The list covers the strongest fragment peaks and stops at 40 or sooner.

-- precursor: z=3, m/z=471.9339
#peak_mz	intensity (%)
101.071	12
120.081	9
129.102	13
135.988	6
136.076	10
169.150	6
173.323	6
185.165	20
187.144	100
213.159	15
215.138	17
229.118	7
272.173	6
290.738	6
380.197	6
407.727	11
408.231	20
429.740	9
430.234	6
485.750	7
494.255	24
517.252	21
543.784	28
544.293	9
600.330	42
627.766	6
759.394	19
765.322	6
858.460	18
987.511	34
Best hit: TIIVEVNKNMPR
P(correct): 99%
Alternative assignments: none in contention
PTMs: none
Elemental formula: C61H108N18O18S
Theoretical neutral mass: 1412.7810 Da
Error: -0.8 ppm
Matched intensity: 75%
Cleavages seen: 7 of 11
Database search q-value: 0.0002
Source protein: Butyryl-CoA:acetate CoA-transferase (CPZ25_020360, A0A4P9CD14)
Protein's organism: Eubacterium maltosivorans
Order not shown by the fragments: T1-I2, N7-K8, N9-M10, P11-R12
Ion assignments: a2 = 187.144 | y10^2 = 600.330 | y8 = 987.511 | y9^2 = 543.784 | y8^2 = 494.255 | y4 = 517.252 | int IV-CO = 185.165 | y6 = 759.394 | y7 = 858.460 | b2 = 215.138 | int IV = 213.159 | y7^2 = 429.740 | y8-NH3^2 = 485.750 | int VE = 229.118 | y2 = 272.173 | y6^2 = 380.197

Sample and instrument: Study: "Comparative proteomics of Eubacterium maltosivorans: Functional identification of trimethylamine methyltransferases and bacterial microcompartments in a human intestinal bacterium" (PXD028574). Derived from Eubacterium maltosivorans. Eubacterium maltosivorans, a human gut bacterium, was grown on different quaternary amines (carnitine, choline, betaine) and a further condition to identify proteins such as trimethylamine methyltransferases and bacterial microcompartment proteins involved in their degradation. Each condition was done in two biological replicates and analysed by shotgun proteomics. The peptides result from digestion with trypsin. Precursors were fragmented using HCD; instrument: Orbitrap Exploris 480.